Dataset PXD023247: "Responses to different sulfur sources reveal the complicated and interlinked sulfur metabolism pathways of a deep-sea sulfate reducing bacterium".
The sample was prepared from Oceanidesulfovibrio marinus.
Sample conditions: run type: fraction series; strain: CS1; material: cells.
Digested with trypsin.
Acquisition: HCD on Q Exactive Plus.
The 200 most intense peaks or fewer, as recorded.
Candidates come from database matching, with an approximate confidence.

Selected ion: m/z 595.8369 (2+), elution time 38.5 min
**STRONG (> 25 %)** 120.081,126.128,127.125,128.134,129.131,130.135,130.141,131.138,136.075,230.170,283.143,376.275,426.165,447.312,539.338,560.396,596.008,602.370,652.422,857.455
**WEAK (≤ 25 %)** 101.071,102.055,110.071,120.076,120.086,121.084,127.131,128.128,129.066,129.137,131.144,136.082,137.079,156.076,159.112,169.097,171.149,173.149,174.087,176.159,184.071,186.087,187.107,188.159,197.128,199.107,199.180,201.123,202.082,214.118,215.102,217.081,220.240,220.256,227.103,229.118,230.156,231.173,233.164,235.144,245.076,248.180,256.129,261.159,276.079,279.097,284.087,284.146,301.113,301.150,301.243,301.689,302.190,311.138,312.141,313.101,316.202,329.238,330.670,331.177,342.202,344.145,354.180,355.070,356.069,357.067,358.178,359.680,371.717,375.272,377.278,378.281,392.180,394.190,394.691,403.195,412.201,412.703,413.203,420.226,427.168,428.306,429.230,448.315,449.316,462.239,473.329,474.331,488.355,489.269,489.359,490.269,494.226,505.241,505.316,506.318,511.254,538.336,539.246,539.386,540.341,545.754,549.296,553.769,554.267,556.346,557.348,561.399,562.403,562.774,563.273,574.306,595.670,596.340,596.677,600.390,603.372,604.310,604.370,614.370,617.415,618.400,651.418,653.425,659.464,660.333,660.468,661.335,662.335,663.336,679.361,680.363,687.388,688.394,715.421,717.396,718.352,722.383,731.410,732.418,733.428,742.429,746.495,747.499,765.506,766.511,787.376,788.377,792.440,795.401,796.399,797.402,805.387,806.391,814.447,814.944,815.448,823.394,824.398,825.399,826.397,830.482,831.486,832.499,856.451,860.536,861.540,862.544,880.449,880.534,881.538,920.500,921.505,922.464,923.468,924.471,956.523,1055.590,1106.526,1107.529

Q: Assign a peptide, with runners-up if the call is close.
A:
1) FYDIIYK(+229.16), probability 0.95

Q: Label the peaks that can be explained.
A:
- 120.081: Imm-F
- 121.084: Imm-F 13C
- 126.128: reporter ion
- 127.125: reporter ion
- 127.131: reporter ion
- 128.128: reporter ion
- 128.134: reporter ion
- 129.131: reporter ion
- 129.137: reporter ion
- 130.135: reporter ion
- 130.141: reporter ion
- 131.138: reporter ion
- 131.144: reporter ion
- 136.075: Imm-Y
- 137.079: Imm-Y 13C
- 201.123: int DI-CO
- 229.118: int DI
- 230.170: tag ion
- 231.173: tag ion 13C
- 279.097: int YD
- 283.143: a2
- 284.146: a2 13C
- 311.138: b2
- 312.141: b2 13C
- 342.202: int DII
- 376.275: y1
- 377.278: y1 13C
- 378.281: y1 13C2
- 392.180: int YDI
- 426.165: b3
- 427.168: b3 13C
- 511.254: a4
- 539.246: b4
- 539.338: y2
- 540.341: y2 13C
- 652.422: y3
- 653.425: y3 13C
- 747.499: y4-H2O
- 765.506: y4
- 766.511: y4 13C
- 880.534: y5
- 881.538: y5 13C

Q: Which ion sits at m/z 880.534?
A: m/z 880.534 is assigned as y5, that is, the last 5 residues (DIIYK), charge 1+.

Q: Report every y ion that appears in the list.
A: y1, y2, y3, y4 and y5.

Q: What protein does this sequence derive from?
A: Translation initiation factor IF-2 (infB, A0A6P1ZGM7), residues 853 to 859.

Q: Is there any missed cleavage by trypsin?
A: The peptide contains none.